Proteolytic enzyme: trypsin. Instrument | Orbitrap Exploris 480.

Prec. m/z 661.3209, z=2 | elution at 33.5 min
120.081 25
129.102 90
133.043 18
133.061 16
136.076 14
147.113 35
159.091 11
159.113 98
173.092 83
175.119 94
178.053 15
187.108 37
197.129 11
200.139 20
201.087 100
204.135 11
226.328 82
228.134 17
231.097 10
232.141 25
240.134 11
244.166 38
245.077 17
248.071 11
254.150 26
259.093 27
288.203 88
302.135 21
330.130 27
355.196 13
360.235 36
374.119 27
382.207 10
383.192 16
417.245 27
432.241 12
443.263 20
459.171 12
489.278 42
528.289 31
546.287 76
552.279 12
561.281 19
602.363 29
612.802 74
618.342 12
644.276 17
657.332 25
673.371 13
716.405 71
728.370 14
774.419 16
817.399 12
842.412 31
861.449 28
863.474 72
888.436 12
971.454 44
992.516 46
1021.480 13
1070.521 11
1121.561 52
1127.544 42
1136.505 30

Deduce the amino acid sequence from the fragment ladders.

Neutral mass 1320.627 Da (precursor m/z 661.3209, 2+).

Here is the y series, read from the C-terminus and starting from water plus a proton (19.018):
y1 175.119: +156.101 = R
y2 232.141: +57.022 = G
y3 360.235: +128.094 = K
y4 489.278: +129.043 = E
y5 602.363: +113.085 = L/I
y6 716.405: +114.042 = N
y7 863.474: +147.069 = F
y8 992.516: +129.042 = E
y9 1121.561: +129.045 = E
The gap from the last y ion to the whole peptide (MH+) is 200.07, which corresponds to possibly A + E

b ladder (N-terminus first), start = proton (1.007):
b2 201.087: +200.080 = possibly A + E
b3 330.130: +129.043 = E
b4 459.171: +129.041 = E

Combined: (200.080 Da)EEFNLEKGR. These steps give only the mass of each gap. L stands for leucine or isoleucine, which have the same mass.

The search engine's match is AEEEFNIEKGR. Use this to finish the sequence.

200.080 = AE (calculated 200.080)
Peptide mass: 1320.631 Da (calculated).

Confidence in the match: high, 99%
Fragment ions:
m/z 201.087: b2
m/z 175.119: y1
m/z 173.092: a2
m/z 863.474: y7
m/z 716.405: y6
m/z 1121.561: y9
m/z 992.516: y8
m/z 489.278: y4
m/z 360.235: y3
m/z 602.363: y5
m/z 330.130: b3
m/z 232.141: y2
m/z 120.081: imm. F
m/z 302.135: a3
m/z 561.281: y9++
m/z 459.171: b4
m/z 552.279: y9-H2O++
m/z 432.241: y7++